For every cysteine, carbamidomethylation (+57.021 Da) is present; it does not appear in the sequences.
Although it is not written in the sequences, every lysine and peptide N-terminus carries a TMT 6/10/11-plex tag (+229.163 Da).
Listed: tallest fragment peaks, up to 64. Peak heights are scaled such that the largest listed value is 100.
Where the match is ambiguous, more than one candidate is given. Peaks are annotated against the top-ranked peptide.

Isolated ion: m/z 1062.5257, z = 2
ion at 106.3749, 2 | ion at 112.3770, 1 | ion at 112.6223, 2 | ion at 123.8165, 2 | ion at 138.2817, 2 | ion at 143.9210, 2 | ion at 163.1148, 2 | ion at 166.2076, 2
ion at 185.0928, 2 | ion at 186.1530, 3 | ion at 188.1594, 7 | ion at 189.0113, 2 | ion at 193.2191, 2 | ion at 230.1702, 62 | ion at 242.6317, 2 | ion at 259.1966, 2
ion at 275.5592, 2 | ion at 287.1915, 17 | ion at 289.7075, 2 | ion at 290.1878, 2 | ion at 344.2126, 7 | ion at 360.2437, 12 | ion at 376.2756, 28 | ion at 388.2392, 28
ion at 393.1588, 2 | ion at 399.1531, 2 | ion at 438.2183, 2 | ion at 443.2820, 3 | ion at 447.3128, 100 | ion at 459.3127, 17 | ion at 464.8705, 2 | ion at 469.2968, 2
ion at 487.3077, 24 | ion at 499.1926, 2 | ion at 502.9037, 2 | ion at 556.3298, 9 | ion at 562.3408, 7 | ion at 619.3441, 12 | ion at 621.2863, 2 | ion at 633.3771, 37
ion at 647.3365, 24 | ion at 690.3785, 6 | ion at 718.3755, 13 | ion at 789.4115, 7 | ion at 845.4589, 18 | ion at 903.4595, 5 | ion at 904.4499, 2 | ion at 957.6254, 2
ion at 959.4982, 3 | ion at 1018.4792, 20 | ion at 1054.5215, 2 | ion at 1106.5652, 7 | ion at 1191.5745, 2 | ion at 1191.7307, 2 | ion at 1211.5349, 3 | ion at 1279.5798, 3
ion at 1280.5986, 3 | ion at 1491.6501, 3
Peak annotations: 230.1702 intact tag | 259.1966 a1 | 287.1915 b1 | 360.2437 a2 | 376.2756 y1 | 388.2392 b2 | 399.1531 internal PDAD | 447.3128 y2 | 459.3127 a3 | 469.2968 b3-18 | 487.3077 b3 | 562.3408 y3 | 619.3441 a4 | 633.3771 y4 | 647.3365 b4 | 690.3785 a5 | 718.3755 b5 | 789.4115 b6 | 845.4589 y6 | 903.4595 b7 | 959.4982 y7 | 1018.4792 b8 | 1106.5652 y8
ID: GTVCAANDFNPDADAK, 99%
Calculated monoisotopic mass: 2123.0359 Da
Share of listed intensity explained: 84%
Cleavages seen: 14 of 15
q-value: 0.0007
Neutral mass: 2123.037 Da

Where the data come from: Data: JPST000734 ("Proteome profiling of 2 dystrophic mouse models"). Sample origin: Mus musculus. Sample conditions: strain: C57BL/6 background; material: tibialis anterior muscle; health: mixed: healthy and Duchenne muscular dystrophy models; time: 16 weeks of age; multiplexed genotypes: wild type, mdx, mdx52 (3 mice each); fraction: IEF fraction 16. Proteins were proteolysed with trypsin. Spectra were acquired by HCD fragmentation; the instrument was Q Exactive.